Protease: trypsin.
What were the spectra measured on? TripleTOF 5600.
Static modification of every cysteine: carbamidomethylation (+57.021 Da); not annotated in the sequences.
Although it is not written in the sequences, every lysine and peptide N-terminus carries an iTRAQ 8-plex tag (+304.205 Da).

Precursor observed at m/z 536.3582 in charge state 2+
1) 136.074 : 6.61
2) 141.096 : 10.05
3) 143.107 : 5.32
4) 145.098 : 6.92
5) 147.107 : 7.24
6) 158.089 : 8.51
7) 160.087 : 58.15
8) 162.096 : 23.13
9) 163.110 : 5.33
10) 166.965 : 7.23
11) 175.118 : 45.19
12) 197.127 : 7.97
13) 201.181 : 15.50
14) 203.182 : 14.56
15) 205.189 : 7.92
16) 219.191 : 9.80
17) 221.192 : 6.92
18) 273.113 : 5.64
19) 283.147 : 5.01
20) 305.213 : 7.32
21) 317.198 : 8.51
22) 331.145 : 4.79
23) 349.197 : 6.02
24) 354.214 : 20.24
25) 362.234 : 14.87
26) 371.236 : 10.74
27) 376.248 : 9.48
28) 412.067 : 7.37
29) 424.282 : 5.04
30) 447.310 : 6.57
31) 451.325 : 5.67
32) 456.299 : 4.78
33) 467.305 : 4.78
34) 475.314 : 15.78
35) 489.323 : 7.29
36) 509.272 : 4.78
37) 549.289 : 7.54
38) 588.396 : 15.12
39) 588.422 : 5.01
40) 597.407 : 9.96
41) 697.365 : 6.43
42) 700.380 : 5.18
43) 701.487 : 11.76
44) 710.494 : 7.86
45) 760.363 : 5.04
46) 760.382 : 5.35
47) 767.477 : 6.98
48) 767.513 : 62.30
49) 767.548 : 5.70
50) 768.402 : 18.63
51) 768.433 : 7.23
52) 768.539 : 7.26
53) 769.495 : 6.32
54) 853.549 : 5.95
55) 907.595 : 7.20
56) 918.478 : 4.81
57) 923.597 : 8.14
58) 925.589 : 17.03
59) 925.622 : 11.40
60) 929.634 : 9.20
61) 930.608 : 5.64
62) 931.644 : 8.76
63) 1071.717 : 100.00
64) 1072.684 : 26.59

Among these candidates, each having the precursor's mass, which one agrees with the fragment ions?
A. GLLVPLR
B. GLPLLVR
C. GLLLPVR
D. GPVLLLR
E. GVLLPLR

GLLLPVR, candidate C. b and y ion matches: 6 for A, 5 for B, 8 for C, 3 for D and 3 for E.

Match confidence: fairly confident
Annotation: y_1 at 175.12; intact tag at 305.21; y_3-NH3 at 354.21; b_1 at 362.23; y_3 at 371.24; y_4-NH3 at 467.31; b_2 at 475.31; b_3 at 588.40; y_5 at 597.41; b_4 at 701.49; y_6 at 710.49; parent at 1071.72